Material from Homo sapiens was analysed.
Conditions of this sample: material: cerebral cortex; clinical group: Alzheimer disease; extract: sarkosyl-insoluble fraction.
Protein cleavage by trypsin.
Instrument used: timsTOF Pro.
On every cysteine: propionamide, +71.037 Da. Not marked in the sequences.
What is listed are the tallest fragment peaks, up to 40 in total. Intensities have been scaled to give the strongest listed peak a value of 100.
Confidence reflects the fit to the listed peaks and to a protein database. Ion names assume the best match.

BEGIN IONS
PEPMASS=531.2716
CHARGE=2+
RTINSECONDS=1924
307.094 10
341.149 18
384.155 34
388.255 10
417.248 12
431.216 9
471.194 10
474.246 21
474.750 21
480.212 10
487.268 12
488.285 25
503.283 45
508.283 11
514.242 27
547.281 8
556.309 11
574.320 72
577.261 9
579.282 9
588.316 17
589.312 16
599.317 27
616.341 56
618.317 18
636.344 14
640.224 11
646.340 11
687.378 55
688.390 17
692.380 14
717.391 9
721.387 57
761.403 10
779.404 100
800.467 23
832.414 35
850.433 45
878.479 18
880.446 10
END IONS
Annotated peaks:
b3	341.149
y3	388.255
y8^2	474.246
y8^2 iso1	474.750
y4	503.283
y5-18	556.309
y5	574.320
y6	721.387
y7-18	832.414
y7	850.433
Peptide call: NPEFADQIK 99%
Modified residues: none | Backbone bonds with an ion: 6 of 8 | Source protein: ERC protein 2 (ERC2, O15083) | Position in protein: 698-706 | Taxon: Homo sapiens | Residues whose order the peaks leave open: Q7-K9